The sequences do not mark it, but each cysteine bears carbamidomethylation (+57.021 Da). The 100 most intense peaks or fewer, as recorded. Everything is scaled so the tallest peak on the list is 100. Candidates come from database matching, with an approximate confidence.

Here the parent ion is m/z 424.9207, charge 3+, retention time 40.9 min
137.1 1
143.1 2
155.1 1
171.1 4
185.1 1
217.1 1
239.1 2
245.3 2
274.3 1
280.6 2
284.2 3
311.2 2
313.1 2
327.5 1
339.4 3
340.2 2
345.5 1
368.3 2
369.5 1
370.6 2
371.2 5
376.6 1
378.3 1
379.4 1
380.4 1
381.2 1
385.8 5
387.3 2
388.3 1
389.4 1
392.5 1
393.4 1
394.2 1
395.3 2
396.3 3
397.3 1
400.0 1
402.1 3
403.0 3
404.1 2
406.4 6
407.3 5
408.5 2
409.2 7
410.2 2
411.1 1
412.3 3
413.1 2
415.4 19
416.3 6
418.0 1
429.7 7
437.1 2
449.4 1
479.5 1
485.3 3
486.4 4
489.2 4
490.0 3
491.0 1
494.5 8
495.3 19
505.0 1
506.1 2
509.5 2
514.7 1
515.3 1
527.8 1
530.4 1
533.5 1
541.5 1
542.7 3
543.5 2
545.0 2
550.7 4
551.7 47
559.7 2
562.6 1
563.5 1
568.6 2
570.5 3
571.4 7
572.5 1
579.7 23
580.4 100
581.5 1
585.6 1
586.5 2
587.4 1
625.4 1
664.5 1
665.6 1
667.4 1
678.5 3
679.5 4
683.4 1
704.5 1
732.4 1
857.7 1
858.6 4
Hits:
1. IGIMPGYIHK(+8.01)K(+8.01) (prob. 99%)
Theoretical neutral mass: 1271.7395 Da; Precursor mass error: +0.6 ppm; Intensity explained: 50%; Bond coverage: 4 of 10; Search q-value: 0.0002; Organism: Staphylococcus aureus; Stretches of unproven order: P5-K11
Fragment assignments: 580.4 (y10(2+)) | 551.7 (y9(2+)) | 495.3 (y8(2+)) | 415.4 (b4) | 429.7 (y7(2+)) | 416.3 (b4 isotope) | 171.1 (b2) | 858.6 (y7) | 284.2 (b3)

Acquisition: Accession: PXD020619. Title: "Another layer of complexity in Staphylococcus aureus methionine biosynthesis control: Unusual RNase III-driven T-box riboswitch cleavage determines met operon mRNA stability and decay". Sample from Staphylococcus aureus subsp. aureus str. Newman. The digest was prepared with trypsin. Tandem mass spectra were obtained by CID. Expect fragment mass errors of up to 0.5 m/z.